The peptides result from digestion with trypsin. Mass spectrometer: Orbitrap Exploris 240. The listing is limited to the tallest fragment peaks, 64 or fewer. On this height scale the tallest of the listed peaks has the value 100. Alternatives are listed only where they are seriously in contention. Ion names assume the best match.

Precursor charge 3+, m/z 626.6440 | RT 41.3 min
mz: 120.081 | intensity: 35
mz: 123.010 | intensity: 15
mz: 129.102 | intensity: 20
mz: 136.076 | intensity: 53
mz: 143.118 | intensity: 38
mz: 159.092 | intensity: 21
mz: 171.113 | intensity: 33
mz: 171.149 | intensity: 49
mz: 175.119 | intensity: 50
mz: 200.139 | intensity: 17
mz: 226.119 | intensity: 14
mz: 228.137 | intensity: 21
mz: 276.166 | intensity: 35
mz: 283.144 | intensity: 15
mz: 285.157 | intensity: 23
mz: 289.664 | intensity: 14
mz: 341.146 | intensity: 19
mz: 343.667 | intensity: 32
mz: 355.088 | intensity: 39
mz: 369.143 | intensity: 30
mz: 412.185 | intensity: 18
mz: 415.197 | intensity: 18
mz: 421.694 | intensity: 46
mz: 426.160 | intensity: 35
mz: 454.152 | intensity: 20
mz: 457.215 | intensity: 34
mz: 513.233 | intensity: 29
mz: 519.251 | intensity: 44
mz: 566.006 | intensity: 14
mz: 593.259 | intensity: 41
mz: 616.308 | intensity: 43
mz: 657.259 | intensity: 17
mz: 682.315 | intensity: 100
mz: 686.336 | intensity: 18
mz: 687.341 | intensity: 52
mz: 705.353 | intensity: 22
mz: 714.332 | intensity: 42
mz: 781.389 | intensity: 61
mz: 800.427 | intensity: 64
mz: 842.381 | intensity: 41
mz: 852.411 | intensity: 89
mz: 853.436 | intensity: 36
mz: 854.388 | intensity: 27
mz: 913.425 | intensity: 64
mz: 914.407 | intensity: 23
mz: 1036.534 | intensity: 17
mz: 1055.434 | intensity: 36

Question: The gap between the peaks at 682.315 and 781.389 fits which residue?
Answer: gap=99.074; residue=valine (V); residue mass=99.068

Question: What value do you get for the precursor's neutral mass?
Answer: 1876.910 Da, calculated as (m/z − 1.00728) × 3.

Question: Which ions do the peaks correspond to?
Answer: {"136.076": "imm(Y)", "143.118": "internal GI-CO", "171.113": "internal GI", "175.119": "y1", "415.197": "y4-NH3", "421.694": "b8^2", "457.215": "b9^2", "519.251": "y5", "682.315": "y6", "714.332": "b7", "781.389": "y7", "842.381": "b8", "852.411": "y8", "853.436": "y16^2", "913.425": "b9", "1036.534": "y10"}

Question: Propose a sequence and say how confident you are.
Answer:
- TAHSM[Oxidation]GIQAIAVYSAADR - 98%

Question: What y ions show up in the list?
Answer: y1, y5, y6, y7, y8, y10 and y16.

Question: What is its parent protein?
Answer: Biotin carboxylase (lpg1829, Q5ZUG9, Legionella pneumophila), residues 43 to 60.